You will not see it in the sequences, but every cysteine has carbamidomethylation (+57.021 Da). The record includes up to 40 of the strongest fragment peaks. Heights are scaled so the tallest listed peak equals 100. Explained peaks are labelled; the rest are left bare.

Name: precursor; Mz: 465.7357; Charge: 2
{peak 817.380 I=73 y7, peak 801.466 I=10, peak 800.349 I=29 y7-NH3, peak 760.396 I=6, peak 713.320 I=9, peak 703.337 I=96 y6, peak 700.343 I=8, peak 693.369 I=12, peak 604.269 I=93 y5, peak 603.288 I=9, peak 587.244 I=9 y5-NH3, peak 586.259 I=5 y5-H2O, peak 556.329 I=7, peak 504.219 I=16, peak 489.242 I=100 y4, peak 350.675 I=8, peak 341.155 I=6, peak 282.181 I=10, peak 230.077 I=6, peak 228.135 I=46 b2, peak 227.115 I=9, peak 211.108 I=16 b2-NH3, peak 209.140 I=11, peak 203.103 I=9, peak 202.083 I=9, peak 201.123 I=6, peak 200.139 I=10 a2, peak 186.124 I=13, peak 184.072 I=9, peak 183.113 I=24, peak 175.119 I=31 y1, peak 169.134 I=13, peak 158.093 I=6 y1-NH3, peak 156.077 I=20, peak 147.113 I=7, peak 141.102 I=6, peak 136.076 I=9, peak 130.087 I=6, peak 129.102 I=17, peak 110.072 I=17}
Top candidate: INVDGQER
Conf.: high, 99%
Other contenders: -
Chemical formula: C37H63N13O15
Theoretical neutral mass: 929.4567 Da
Matched intensity: 64%
Cleavages seen: 5 of 7
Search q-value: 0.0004
Neutral mass: 929.457 Da

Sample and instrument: The sample was prepared from Moorella thermoacetica ATCC 39073. Sample details: strain: ATCC 39073. For digestion, trypsin was used. MS instrument: Orbitrap Fusion Lumos | fragmentation: HCD.